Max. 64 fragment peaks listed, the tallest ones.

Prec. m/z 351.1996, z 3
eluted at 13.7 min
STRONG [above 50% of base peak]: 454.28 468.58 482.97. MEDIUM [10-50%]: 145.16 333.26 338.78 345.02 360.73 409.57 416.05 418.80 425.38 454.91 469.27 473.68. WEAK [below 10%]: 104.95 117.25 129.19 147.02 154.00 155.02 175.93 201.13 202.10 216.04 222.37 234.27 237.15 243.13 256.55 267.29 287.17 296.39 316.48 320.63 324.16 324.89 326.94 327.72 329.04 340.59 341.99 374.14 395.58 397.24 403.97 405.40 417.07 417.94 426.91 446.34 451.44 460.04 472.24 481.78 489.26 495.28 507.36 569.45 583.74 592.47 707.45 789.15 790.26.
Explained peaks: [(707.45, "y6"), (418.80, "y7^2"), (454.28, "y8^2"), (482.97, "y9^2"), (145.16, "b2"), (216.04, "b3"), (345.02, "b4"), (129.19, "y1-H2O")]
Top hit: SGAEKGYLVK
Estimated confidence: secure
Mods: none | Theoretical neutral mass: 1050.5710 Da | Precursor error: +5.7 ppm | Explained intensity: 36% | Cleavages seen: 4 of 9 | Protein match: Pseudouridylate synthase 7 homolog (PUS7, Q96PZ0) | Species: Homo sapiens | Neutral mass: 1050.577 Da

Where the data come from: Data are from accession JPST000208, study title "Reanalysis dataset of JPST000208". The biological source of the sample is Homo sapiens. Conditions of this sample: material: cultured cells; health: colorectal cancer; mixed cell lines: SW480 (non-metastatic) and SW620 (metastatic). The peptides come from proteins digested with trypsin. Instrument = LTQ Orbitrap Velos. Fragment masses are of low resolution, good to about 0.5 m/z.